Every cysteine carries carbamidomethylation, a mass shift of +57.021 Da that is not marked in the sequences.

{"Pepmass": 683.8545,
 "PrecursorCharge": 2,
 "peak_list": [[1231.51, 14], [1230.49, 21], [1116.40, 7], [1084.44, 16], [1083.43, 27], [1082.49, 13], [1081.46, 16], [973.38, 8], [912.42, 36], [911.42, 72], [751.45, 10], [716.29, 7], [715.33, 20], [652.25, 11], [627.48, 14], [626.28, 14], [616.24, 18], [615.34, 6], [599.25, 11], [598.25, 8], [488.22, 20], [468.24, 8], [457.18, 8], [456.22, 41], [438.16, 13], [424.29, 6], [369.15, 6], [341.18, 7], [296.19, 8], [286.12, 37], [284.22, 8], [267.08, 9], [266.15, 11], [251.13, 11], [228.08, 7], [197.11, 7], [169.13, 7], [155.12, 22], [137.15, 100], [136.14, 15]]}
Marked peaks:
| m/z | ion |
|---|---|
| 155.12 | y1 |
| 286.12 | y2 |
| 488.22 | y4 |
| 616.24 | y5 |
| 715.33 | y6 |
| 911.42 | y8 |
| 1083.43 | y10 |
| 1230.49 | y11 |
| 284.22 | b2 |
| 341.18 | b3 |
| 456.22 | b4 |
| 652.25 | b6 |
| 751.45 | b7 |
| 1081.46 | b10 |
| 137.15 | y1-H2O |
| 598.25 | y5-H2O |
| 599.25 | y5-NH3 |
| 266.15 | b2-H2O |
| 438.16 | b4-H2O |
| 457.18 | b4 13C |
| 716.29 | y6 13C |
| 912.42 | y8 13C |
| 1082.49 | b10 13C |
| 1084.44 | y10 13C |
| 1231.51 | y11 13C |
Suggested sequence: K(+8.01)FGDPVVQSDMK(+8.01)
Posterior probability: 99%
Mods: a heavy SILAC label on K1 and a heavy SILAC label on K12
Formula: C47[13C]12H95N11[15N]4O19S
Theoretical neutral mass: 1365.6933 Da
Mass error: +0.8 ppm
Bonds covered: 9 of 11
Observed mass: 1365.694 Da

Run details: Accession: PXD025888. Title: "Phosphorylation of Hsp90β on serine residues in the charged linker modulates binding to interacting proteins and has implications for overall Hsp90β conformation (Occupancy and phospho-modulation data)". Source species: Homo sapiens. Spectra were acquired on Orbitrap Fusion. Expect fragment mass errors of up to 0.5 m/z.